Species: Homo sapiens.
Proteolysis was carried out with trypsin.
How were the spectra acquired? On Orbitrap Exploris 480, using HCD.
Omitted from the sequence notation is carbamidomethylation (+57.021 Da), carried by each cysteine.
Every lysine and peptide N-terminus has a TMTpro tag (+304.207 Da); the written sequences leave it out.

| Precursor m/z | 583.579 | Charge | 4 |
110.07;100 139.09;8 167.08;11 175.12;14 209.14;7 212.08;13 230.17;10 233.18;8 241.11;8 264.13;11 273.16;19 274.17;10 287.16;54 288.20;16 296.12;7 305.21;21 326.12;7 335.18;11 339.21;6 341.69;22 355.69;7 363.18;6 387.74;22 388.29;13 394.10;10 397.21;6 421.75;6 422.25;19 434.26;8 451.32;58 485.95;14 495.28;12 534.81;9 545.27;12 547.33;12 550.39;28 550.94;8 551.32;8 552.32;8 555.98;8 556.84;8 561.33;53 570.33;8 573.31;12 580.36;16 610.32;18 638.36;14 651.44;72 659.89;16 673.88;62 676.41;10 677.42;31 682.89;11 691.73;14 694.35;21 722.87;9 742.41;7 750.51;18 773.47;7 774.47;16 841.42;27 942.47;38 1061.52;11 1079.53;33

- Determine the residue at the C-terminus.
  Lysine, i.e. K.

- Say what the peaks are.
  451.32 y1, 550.39 y2, 651.44 y3, 750.51 y4, 339.21 y7+++, 556.84 y8++, 434.26 b1, 610.32 b5++, 722.87 b8++, 561.33 b5-H3PO4++, 638.36 b7-H3PO4++, 673.88 b8-H3PO4++, 742.41 b9-H3PO4++, 363.18 internal PGAH, 110.07 imm. H, 305.21 intact tag

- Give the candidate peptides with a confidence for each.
  - EES(ph)GKPGAHVTVK (confidence 99%)